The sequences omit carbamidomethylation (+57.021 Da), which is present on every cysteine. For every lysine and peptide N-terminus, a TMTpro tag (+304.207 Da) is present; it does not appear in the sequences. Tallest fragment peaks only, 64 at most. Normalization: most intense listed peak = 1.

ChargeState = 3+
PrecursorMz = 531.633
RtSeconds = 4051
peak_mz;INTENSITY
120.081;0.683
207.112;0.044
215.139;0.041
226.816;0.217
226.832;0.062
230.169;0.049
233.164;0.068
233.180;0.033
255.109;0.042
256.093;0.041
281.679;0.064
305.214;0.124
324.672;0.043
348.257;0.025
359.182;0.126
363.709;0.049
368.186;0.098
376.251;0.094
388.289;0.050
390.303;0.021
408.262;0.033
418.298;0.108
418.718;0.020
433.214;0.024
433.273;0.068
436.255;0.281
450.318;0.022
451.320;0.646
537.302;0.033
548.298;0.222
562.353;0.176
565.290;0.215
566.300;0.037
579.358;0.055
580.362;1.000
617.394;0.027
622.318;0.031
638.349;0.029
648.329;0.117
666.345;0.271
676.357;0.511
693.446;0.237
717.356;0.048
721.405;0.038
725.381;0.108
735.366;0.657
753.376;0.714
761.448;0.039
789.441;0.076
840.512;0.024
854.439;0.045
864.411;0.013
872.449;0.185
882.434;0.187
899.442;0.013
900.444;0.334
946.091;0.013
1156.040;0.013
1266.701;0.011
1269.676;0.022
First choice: METSFIEK, 99%
Modified residues: only the fixed ones | Elemental formula: C59[13C]14H119N11[15N]4O21S | Calculated monoisotopic mass: 1591.8777 Da | Explained intensity: 68% | Bond coverage: 6 of 7
Fragment annotation: 120.08 is immonium F, 281.68 is y2-H2O++, 305.21 is tag ion, 408.26 is a1, 436.26 is b1, 451.32 is y1, 537.30 is a2, 562.35 is y2-H2O, 580.36 is y2, 638.35 is a3, 648.33 is b3-H2O, 666.35 is b3, 693.45 is y3, 725.38 is a4, 735.37 is b4-H2O, 753.38 is b4, 840.51 is y4, 872.45 is a5, 882.43 is b5-H2O, 900.44 is b5

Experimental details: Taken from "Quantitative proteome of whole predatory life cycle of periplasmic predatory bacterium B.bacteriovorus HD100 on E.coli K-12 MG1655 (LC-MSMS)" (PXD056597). This sample is of Bdellovibrio bacteriovorus HD100 origin. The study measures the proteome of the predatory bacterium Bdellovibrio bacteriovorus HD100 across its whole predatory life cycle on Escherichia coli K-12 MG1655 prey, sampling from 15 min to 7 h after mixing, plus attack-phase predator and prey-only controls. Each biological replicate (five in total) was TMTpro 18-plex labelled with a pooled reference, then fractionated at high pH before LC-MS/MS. Sample details: strain: HD100 and K-12 MG1655; material: cell pellet; genotype: wild type; medium: Ca/HEPES buffer. For digestion, trypsin was used. Instrument: Orbitrap Fusion Lumos.